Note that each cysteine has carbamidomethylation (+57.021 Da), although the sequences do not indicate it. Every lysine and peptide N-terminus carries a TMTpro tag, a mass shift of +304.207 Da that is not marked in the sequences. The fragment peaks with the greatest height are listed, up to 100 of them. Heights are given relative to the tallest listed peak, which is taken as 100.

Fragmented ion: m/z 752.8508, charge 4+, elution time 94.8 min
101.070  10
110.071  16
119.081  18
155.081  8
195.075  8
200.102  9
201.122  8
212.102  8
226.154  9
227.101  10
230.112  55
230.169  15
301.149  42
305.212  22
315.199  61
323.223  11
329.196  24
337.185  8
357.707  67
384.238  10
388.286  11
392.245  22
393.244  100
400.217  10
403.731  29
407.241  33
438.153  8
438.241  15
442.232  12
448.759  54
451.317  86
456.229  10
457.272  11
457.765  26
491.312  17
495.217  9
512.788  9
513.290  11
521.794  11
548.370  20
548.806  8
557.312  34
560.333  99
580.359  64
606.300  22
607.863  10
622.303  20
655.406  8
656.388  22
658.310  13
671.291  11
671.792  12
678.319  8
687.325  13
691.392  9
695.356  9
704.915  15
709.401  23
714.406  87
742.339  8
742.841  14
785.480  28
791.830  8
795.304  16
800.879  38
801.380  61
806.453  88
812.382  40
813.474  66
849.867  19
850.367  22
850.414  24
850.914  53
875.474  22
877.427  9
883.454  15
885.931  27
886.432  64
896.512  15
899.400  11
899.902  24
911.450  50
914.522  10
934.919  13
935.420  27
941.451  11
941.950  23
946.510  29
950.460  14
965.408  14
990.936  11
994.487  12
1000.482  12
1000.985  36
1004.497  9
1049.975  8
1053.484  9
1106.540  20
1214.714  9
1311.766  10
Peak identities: y_1 451.32; y_2 580.36; y_3 709.40; y_4 806.45; y_4^2 403.73; y_8^2 671.29; y_11^2 849.87; y_12^2 899.40; y_13^2 934.92; b_1 392.25; b_2 491.31; b_3 658.31; b_5 812.38; b_6 911.45; y_3-H2O 691.39; y_5-H3PO4 875.47; y_5-H3PO4^2 438.24; y_6-H3PO4 946.51; y_7-H3PO4 1106.54; y_8-H3PO4^2 622.30; y_11-H3PO4^2 800.88; y_12-H3PO4^2 850.41; y_13-H3PO4^2 885.93; y_15-H3PO4^2 1000.48; b_3-H3PO4 560.33; b_5-H3PO4 714.41; b_6-H3PO4 813.47; b_7-H3PO4 914.52; b_7-H2O 994.49; a_6 883.45; internal PG 155.08; internal QA 200.10; internal VT 201.12; internal TQ-H2O 212.10; internal PE 227.10; internal TQ 230.11; internal TQA 301.15; internal VTQA 400.22; internal VEEH 495.22; imm(Q) 101.07; imm(H) 110.07; intact tag 305.21; y_8^2 M+1 671.79; y_11-H3PO4^2 M+1 801.38; y_11^2 M+1 850.37; y_12^2 M+1 899.90; y_13^2 M+1 935.42
Candidate sequences:
  SVS(ph)PGVTQAVVEEHCAS(ph)PEEK | firm, 99%
PTMs: phosphorylation on S3 and phosphorylation on S17; Molecular formula: C109[13C]14H202N28[15N]4O48P2S; Theoretical neutral mass: 3007.3896 Da; Precursor error: -5.2 ppm; Intensity explained: 56%; Cleavages seen: 13 of 20; Precursor neutral mass: 3007.374 Da

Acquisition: The sample: fraction: 6. Digest: trypsin. Ion dissociation was performed by HCD.